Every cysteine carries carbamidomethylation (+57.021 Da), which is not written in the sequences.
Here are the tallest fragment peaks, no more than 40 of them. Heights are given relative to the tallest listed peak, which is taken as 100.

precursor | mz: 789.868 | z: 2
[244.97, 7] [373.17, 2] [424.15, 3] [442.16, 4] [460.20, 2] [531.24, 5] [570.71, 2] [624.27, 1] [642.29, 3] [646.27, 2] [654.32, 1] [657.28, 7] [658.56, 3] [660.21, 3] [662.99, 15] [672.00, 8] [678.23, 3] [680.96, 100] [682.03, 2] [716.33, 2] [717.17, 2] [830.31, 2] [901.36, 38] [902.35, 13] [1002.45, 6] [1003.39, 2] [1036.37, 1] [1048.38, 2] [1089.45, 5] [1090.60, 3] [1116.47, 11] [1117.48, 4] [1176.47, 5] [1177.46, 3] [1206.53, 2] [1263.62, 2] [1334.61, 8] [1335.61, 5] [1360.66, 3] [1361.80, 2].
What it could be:
* FAPSSSTPSADSAKPE [99%]
Formula: C67H103N17O27
Share of listed intensity explained: 79%
Bond coverage: 10 of 15
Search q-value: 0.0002
Protein match: Heat shock protein sti1 homolog (sti1, Q9USI5)
Location: 214-229
Neutral mass: 1577.721 Da
Order taken from the database: F1-A2, P8-A10, S12-A13, P15-E16
Interpreted peaks:
[244.97, 7](y2) [373.17, 2](y3) [424.15, 3](unassigned) [442.16, 4](y9-H2O 2+) [460.20, 2](unassigned) [531.24, 5](y5) [570.71, 2](unassigned) [624.27, 1](unassigned) [642.29, 3](unassigned) [646.27, 2](y6) [654.32, 1](unassigned) [657.28, 7](unassigned) [658.56, 3](unassigned) [660.21, 3](b7-H2O) [662.99, 15](unassigned) [672.00, 8](y14-H2O 2+) [678.23, 3](b7) [680.96, 100](y14 2+) [682.03, 2](unassigned) [716.33, 2](unassigned) [717.17, 2](unassigned) [830.31, 2](unassigned) [901.36, 38](y9) [902.35, 13](y9 isotope) [1002.45, 6](y10) [1003.39, 2](y10 isotope) [1036.37, 1](unassigned) [1048.38, 2](b11) [1089.45, 5](y11) [1090.60, 3](y11 isotope) [1116.47, 11](unassigned) [1117.48, 4](unassigned) [1176.47, 5](y12) [1177.46, 3](y12 isotope) [1206.53, 2](b13) [1263.62, 2](y13) [1334.61, 8](b14) [1335.61, 5](b14 isotope) [1360.66, 3](y14) [1361.80, 2](y14 isotope).

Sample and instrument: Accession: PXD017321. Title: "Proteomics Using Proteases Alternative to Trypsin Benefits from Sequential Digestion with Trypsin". The sample under study is from Schizosaccharomyces pombe OY26. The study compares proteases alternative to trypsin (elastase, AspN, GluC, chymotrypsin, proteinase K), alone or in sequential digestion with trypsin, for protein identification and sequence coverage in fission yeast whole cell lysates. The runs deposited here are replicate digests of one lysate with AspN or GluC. Conditions of this sample: strain: oy26; material: whole cell lysate; extract: in-gel digest with GluC. Proteins were subjected to digestion with Glu-C. The spectra come from LTQ Orbitrap Elite, and fragmentation was by CID. Fragment tolerance: 0.5 m/z.